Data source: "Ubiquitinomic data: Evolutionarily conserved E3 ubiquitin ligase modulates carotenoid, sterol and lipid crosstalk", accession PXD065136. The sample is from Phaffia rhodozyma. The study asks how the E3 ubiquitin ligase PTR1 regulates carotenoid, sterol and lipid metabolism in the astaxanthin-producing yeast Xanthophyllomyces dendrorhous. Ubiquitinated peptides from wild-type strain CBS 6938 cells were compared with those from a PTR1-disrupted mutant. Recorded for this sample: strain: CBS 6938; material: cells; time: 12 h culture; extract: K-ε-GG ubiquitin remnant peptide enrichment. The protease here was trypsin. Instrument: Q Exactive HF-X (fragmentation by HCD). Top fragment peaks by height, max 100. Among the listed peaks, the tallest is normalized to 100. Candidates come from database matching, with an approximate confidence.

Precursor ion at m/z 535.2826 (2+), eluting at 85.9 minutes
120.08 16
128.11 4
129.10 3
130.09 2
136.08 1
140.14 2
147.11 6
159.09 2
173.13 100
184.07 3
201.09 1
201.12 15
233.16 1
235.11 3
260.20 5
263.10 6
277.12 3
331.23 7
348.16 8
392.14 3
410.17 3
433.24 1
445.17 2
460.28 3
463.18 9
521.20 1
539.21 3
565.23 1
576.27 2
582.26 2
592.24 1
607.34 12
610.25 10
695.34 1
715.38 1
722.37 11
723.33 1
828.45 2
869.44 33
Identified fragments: 120.08 [immonium F], 129.10 [y1-H2O], 130.09 [y1-NH3], 147.11 [y1], 173.13 [a2], 201.09 [internal-EA], 201.12 [b2], 235.11 [internal-FD-CO], 260.20 [y2], 263.10 [internal-FD], 277.12 [internal-FE], 331.23 [y3], 348.16 [internal-FEA], 392.14 [internal-DFE], 410.17 [internal-FDF], 460.28 [y4], 463.18 [internal-DFEA], 539.21 [internal-FDFE], 607.34 [y5], 722.37 [y6], 869.44 [y7]
Ranked matches:
1. SIFDFEAIK (secure, 99%)
Modifications: none
Calculated mass: 1068.5492 Da
Mass error: +1.4 ppm
Bonds covered: 7 of 8
From protein: phosphoglucomutase (alpha-D-glucose-1,6-bisphosphate-dependent) (A0A0F7SJW7)
Organism: Phaffia rhodozyma
Residues whose order the peaks leave open: S1-I2